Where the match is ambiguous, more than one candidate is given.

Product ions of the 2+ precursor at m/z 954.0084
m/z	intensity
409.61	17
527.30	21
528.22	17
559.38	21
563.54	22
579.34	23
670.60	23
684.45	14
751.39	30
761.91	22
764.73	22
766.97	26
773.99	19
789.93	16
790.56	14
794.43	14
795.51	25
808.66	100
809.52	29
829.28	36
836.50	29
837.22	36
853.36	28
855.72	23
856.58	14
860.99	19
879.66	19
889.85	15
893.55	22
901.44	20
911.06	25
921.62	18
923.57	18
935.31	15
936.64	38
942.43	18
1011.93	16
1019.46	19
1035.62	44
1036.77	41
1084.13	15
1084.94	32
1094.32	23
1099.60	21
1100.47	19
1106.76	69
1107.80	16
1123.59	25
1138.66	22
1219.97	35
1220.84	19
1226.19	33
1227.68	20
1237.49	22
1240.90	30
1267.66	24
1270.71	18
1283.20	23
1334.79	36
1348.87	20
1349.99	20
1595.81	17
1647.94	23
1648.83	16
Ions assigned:
- y(5), 563.54
- y(7) +TS, 751.39
- y(8) +G, 808.66
- y(9) +I, 921.62
- y(10) +N, 1035.62
- y(11) +A, 1106.76
- y(12) +L, 1219.97
- y(13) +D, 1334.79
- b(11), 1099.60
- b(17), 1647.94
- y(8)-18, 790.56
- y(17)-18^2+, 837.22
- b(7)-18, 670.60
- b(12)-18, 1138.66
- y(8) iso1, 809.52
- b(11) iso1, 1100.47
- y(11) iso1, 1107.80
- y(12) iso1, 1220.84
- b(17) iso1, 1648.83
Proposed sequence: TDGVTVDLANIGTSGFVIK, firm
Calculated monoisotopic mass: 1906.0048 Da | Share of listed intensity explained: 37% | Backbone bonds with an ion: 9 of 18 | Order not shown by the fragments: T1-V6, T13-S14, G15-V17, I18-K19

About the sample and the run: Species in the dataset: Bathymodiolus thermophilus and Bathymodiolus azoricus. Sample details: material: gill tissue. For digestion, trypsin was used. MS2 resolution: low (0.5 m/z tolerance).